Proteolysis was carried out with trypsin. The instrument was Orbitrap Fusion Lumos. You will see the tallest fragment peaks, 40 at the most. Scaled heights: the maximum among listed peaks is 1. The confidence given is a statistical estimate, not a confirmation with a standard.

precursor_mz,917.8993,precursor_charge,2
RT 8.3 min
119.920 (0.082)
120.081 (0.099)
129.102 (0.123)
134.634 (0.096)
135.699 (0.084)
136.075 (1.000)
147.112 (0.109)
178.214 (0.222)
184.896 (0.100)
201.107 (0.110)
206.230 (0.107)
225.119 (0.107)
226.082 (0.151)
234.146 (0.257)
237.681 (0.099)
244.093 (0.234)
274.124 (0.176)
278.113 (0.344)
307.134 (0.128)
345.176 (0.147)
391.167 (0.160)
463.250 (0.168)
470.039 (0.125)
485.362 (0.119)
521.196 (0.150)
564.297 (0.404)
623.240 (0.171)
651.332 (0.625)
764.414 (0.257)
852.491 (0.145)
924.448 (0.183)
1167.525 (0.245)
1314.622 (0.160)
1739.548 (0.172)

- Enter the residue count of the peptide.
  16 residues long.

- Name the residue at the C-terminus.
  Residue: lysine (K).

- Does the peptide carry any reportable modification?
  Yes, as follows: carbamidomethylation on C9.

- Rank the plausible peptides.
  1. GGYNEFNEC[+57.0215]LSTTQSK, probability 0.99

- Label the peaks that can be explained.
  y1 147.11
y2 234.15
y4 463.25
y5 564.30
y6 651.33
y7 764.41
y8 924.45
y10 1167.53
y11 1314.62
b3 278.11
b5 521.20
y1-H2O 129.10
y3-NH3 345.18
int. NE-H2O 226.08
int. NE 244.09
Imm-F 120.08
Imm-Y 136.08

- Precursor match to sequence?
  From the calculated m/z, 917.8992, an error of +0.1 ppm follows.

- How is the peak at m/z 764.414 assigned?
  m/z 764.414: y7, the last 7 residues (LSTTQSK), charge 1+.

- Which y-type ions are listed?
  y1, y2, y4, y5, y6, y7, y8, y10 and y11.